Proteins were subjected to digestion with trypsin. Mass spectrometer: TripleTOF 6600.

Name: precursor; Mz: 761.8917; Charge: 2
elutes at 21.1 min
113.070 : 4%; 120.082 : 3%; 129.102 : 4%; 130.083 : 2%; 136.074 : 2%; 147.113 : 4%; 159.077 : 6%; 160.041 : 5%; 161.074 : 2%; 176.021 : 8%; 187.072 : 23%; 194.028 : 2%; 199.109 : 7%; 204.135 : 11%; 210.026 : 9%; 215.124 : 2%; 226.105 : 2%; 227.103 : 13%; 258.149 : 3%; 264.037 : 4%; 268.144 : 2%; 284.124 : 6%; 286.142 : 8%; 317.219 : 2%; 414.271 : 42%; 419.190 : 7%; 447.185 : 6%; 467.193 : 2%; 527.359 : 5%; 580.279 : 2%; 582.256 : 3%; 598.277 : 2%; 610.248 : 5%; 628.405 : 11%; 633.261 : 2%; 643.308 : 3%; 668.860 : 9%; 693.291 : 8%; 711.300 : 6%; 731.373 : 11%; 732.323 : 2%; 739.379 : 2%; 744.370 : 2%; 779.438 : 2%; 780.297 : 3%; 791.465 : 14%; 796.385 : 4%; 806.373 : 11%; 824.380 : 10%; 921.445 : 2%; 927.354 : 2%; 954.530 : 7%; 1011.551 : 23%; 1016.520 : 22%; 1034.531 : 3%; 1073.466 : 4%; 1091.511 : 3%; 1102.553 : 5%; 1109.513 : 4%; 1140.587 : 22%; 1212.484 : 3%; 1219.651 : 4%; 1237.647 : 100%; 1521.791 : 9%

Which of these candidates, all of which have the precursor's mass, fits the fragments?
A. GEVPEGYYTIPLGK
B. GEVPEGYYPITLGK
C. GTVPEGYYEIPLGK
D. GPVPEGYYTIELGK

Option A.

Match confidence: 99%
Interpreted peaks:
147.11 y1
204.14 y2
317.22 y3
414.27 y4
527.36 y5
628.41 y6
791.47 y7
954.53 y8
1011.55 y9
1140.59 y10
1237.65 y11
668.86 y12++
187.07 b2
286.14 b3
732.32 b7
1109.51 b10
129.10 y1-H2O
1219.65 y11-H2O
1091.51 b10-H2O
159.08 a2
258.15 a3
199.11 int PE-CO
227.10 int PE
284.12 int PEG
447.19 int PEGY
610.25 int PEGYY
711.30 int PEGYYT
136.07 immonium Y